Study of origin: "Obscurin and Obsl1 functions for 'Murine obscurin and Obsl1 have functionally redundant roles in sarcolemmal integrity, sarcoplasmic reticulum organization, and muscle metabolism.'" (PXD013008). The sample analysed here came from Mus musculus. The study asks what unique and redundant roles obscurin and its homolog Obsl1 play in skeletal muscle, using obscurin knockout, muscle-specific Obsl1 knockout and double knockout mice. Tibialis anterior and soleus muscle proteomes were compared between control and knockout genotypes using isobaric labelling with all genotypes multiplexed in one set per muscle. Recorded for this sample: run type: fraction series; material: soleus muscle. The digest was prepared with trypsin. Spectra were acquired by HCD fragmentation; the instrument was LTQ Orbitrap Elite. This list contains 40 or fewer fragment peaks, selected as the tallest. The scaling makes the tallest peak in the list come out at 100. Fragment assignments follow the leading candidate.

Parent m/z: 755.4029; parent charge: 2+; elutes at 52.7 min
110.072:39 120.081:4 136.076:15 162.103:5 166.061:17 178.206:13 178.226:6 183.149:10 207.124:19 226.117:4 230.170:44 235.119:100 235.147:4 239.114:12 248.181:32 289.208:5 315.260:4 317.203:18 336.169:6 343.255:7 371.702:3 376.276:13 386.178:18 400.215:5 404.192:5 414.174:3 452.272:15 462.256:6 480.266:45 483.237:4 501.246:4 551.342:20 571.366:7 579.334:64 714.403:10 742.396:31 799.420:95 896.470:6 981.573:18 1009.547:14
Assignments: 110.072 [immonium H], 120.081 [immonium F], 136.076 [immonium Y], 207.124 [int. PH-CO], 230.170 [whole tag], 235.119 [int. PH], 239.114 [int. HT], 289.208 [a1], 317.203 [b1], 336.169 [int. PHT], 386.178 [y3-H2O], 404.192 [y3], 452.272 [a2], 462.256 [b2-H2O], 480.266 [b2], 483.237 [y4-H2O], 501.246 [y4], 551.342 [a3], 579.334 [b3], 714.403 [a4], 742.396 [b4], 799.420 [b5], 896.470 [b6], 1009.547 [b7]
Sequence: (tmt)-SYVYGPIPHTF [very high]
Mods: a TMT 6/10/11-plex tag on the N-terminus
Molecular formula: C71[13C]4H105N14[15N]O18
Bond coverage: 8 of 10
Species: Mus musculus
Observed mass: 1508.791 Da
Cleavage: one end was not made by the enzyme
Residues whose order the peaks leave open: H9-F11